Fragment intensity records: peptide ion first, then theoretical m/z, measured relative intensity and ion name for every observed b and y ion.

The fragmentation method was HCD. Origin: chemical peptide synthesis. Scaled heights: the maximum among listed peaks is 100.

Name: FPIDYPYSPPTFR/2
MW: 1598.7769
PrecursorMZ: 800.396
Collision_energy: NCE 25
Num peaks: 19
175.119 2 y1
245.128 17 b2
358.213 9 b3
473.239 25 b4
482.748 4 y8^2+
520.288 2 y4
564.280 5 y9^2+
617.341 25 y5
636.303 31 b5
704.373 9 y6
726.862 27 y12^2+
733.356 2 b6
867.436 7 y7
896.419 2 b7
964.489 100 y8
983.451 4 b8
1127.552 21 y9
1242.579 25 y10
1355.663 11 y11

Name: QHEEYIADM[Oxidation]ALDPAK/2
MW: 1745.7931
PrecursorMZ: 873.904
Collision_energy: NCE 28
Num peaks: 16
147.113 9 y1
266.125 21 b2
315.203 100 y3
395.167 9 b3
430.230 28 y4
614.351 5 y6
687.273 5 b5
761.386 7 y7
800.357 16 b6
809.875 9 y14^2+
876.413 19 y8
947.450 47 y9
1060.534 32 y10
1223.598 25 y11
1352.640 7 y12
1481.683 9 y13

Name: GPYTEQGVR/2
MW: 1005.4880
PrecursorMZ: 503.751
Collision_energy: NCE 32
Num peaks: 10
155.081 49 b2
175.119 10 y1
318.145 11 b3
331.209 10 y3
419.193 4 b4
459.267 24 y4
475.241 16 y8^2+
588.310 39 y5
689.358 100 y6
852.421 76 y7

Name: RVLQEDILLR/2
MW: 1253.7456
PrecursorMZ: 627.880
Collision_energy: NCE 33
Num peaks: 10
175.119 100 y1
256.177 5 b2
288.203 8 y2
369.261 7 b3
371.198 7 b6^2+
401.287 9 y3
497.319 10 b4
514.371 88 y4
626.362 14 b5
629.398 13 y5

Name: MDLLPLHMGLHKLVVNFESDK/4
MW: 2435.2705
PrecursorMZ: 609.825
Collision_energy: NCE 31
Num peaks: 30
147.113 9 y1
175.090 2 y3^2+
247.075 58 b2
262.140 2 y2
349.172 14 y3
360.159 29 b3
473.243 2 b4
478.214 6 y4
585.307 19 y15^3+
589.824 11 y10^2+
623.001 2 y16^3+
625.283 9 y5
655.352 100 y17^3+
658.354 7 y11^2+
683.380 2 b6
693.047 22 y18^3+
714.896 2 y12^2+
730.742 6 y19^3+
739.326 19 y6
743.407 10 y13^2+
769.084 17 y20^3+
808.927 27 y14^2+
838.394 27 y7
877.456 35 y15^2+
933.998 9 y16^2+
937.463 28 y8
982.525 76 y17^2+
1039.067 6 y18^2+
1050.547 26 y9
1178.642 4 y10

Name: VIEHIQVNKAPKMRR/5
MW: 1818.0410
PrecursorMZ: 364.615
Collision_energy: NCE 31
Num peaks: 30
175.119 30 y1
213.160 3 b2
229.808 3 y5^3+
231.634 2 y3^2+
253.487 2 y6^3+
295.681 6 y4^2+
296.185 3 y7^3+
331.220 1 y2
334.199 4 y8^3+
344.208 100 y5^2+
367.222 2 y9^3+
379.726 53 y6^2+
409.908 3 y10^3+
410.240 2 b7^2+
443.774 32 y7^2+
447.603 5 y11^3+
462.261 6 y3
479.261 4 b4
493.289 43 y12^3+
500.795 42 y8^2+
531.309 10 b9^2+
536.303 8 y13^3+
550.329 28 y9^2+
590.356 3 y4
614.359 43 y10^2+
615.354 10 b11^2+
670.901 34 y11^2+
687.408 14 y5
720.404 5 b6
758.445 3 y6

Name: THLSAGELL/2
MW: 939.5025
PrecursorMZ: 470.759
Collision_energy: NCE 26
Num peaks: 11
132.102 36 y1
239.114 6 b2
245.186 21 y2
348.669 4 b7^2+
352.198 9 b3
405.211 2 b8^2+
439.230 4 b4
510.267 6 b5
567.289 9 b6
696.331 100 b7
809.415 40 b8

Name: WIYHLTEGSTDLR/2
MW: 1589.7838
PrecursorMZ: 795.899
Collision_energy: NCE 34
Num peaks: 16
175.119 21 y1
288.203 100 y2
300.171 18 b2
463.234 5 b3
564.786 14 y10^2+
591.310 2 y5
600.293 8 b4
646.318 5 y11^2+
648.331 23 y6
713.377 5 b5
777.374 14 y7
878.421 61 y8
991.505 64 y9
1128.564 22 y10
1291.628 21 y11
1303.595 2 b11

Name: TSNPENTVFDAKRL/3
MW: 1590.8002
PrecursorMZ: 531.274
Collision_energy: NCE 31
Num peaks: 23
132.102 4 y1
189.087 17 b2
244.171 5 y4^2+
288.203 3 y2
301.685 1 y5^2+
303.130 2 b3
375.219 6 y6^2+
416.298 2 y3
424.753 2 y7^2+
475.277 2 y8^2+
487.335 9 y4
532.298 8 y9^2+
596.820 8 y10^2+
602.362 10 y5
645.346 100 y11^2+
702.367 26 y12^2+
744.316 1 b7
745.884 6 y13^2+
749.430 32 y6
848.499 8 y7
949.547 6 y8
1063.589 9 y9
1192.632 3 y10

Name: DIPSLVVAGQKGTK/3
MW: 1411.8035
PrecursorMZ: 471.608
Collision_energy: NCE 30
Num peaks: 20
147.113 16 y1
229.118 21 b2
248.160 1 y2
281.171 2 y5^2+
305.182 10 y3
309.682 4 y6^2+
345.201 5 y7^2+
394.735 12 y8^2+
433.277 7 y4
444.269 9 y9^2+
500.811 15 y10^2+
544.327 37 y11^2+
561.336 2 y5
592.854 100 y12^2+
618.357 34 y6
689.394 57 y7
788.462 71 y8
887.531 28 y9
1000.615 11 y10
1087.647 11 y11

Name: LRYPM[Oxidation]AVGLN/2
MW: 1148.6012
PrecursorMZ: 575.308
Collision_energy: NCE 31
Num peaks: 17
133.061 91 y1
246.145 11 y2
270.192 9 b2
303.166 6 y3
339.176 26 b5^2+
374.694 20 b6^2+
402.235 3 y4
424.228 9 b7^2+
433.256 9 b3
452.739 12 b8^2+
509.281 3 b9^2+
677.344 21 b5
748.381 47 b6
847.449 58 b7
880.423 3 y8
904.471 100 b8
1017.555 36 b9